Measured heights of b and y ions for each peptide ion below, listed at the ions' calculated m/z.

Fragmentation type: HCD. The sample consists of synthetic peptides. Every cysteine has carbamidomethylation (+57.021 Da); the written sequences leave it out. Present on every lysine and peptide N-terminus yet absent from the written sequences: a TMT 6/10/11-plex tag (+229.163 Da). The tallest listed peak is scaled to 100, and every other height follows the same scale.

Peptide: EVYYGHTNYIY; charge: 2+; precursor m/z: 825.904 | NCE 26
295.165 2 y(2)
359.213 3 b(1)
458.281 2 b(2)
489.748 10 b(6)^2
540.272 17 b(7)^2
597.293 52 b(8)^2
621.345 5 b(3)
678.825 100 b(9)^2
735.367 40 b(10)^2
784.408 6 b(4)
810.378 1 y(6)
841.429 14 b(5)
978.488 11 b(6)
1079.536 5 b(7)
1193.579 2 b(8)
1292.595 1 y(10)

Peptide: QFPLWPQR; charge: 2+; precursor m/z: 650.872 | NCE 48
175.119 54 y(1)
303.178 3 y(2)
358.229 100 b(1)
400.230 29 y(3)
505.297 68 b(2)
586.310 7 y(4)
602.350 12 b(3)
699.394 3 y(5)
715.434 16 b(4)
796.446 10 y(6)
943.515 3 y(7)

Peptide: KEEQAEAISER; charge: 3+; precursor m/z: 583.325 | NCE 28
175.119 100 y(1)
294.218 18 b(1)^2
358.739 45 b(2)^2
423.260 75 b(3)^2
487.290 41 b(4)^2
522.808 27 b(5)^2
575.315 36 y(5)
587.329 69 b(6)^2
622.848 82 b(7)^2
679.390 74 b(8)^2
704.357 12 y(6)
722.906 31 b(9)^2
775.394 21 y(7)
787.427 85 b(10)^2
903.453 15 y(8)
1032.496 19 y(9)

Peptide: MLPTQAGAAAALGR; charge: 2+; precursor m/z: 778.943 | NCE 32
175.119 12 y(1)
232.140 3 y(2)
361.211 57 b(1)
416.262 3 y(4)
474.295 68 b(2)
487.299 2 y(5)
542.299 3 y(12)^2
558.336 3 y(6)
598.841 5 y(13)^2
629.373 2 y(7)
672.395 4 b(4)
686.394 9 y(8)
757.432 13 y(9)
800.454 6 b(5)
871.491 5 b(6)
885.490 5 y(10)
928.512 3 b(7)
986.538 7 y(11)
999.549 4 b(8)
1070.587 4 b(9)
1083.591 100 y(12)
1141.624 4 b(10)
1196.675 26 y(13)
1212.661 5 b(11)
1325.745 2 b(12)
1382.766 5 b(13)

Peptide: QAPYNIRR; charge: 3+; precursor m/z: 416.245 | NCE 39
175.119 42 y(1)
222.656 3 y(3)^2
279.677 2 y(4)^2
331.220 2 y(2)
358.229 49 b(1)
361.209 1 y(5)^2
409.735 17 y(6)^2
429.266 100 b(2)
444.304 2 y(3)
445.254 13 y(7)^2
526.319 2 b(3)
536.809 4 b(7)^2
558.347 3 y(4)
689.382 4 b(4)
721.410 1 y(5)
803.425 5 b(5)
818.463 4 y(6)
889.500 2 y(7)

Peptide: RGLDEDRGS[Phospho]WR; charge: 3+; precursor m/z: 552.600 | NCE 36
175.119 100 y(1)
336.206 76 b(4)^2
361.198 85 y(2)
386.271 17 b(1)
400.727 11 b(5)^2
428.677 9 y(6)^2
458.240 23 b(6)^2
536.291 15 b(7)^2
564.802 16 b(8)^2
671.404 100 b(4)
800.446 34 b(5)
915.473 24 b(6)

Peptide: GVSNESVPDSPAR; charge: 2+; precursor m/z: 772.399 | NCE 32
175.119 11 y(1)
287.192 6 b(1)
343.209 6 y(3)
386.260 11 b(2)
430.241 100 y(4)
473.292 4 b(3)
587.335 4 b(4)
642.321 14 y(6)
716.378 12 b(5)
741.389 3 y(7)
803.410 16 b(6)
828.421 10 y(8)
902.478 32 b(7)
957.464 3 y(9)
1071.506 3 y(10)
1114.558 55 b(9)
1158.539 10 y(11)
1201.590 5 b(10)
1257.607 2 y(12)
1369.680 3 b(12)

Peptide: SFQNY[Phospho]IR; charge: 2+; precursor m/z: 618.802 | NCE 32
175.119 100 y(1)
288.203 9 y(2)
317.202 36 b(1)
464.271 23 b(2)
531.233 7 y(3)
592.329 29 b(3)
645.276 14 y(4)
706.372 37 b(4)
773.334 3 y(5)
920.403 20 y(6)
949.402 33 b(5)
1062.486 30 b(6)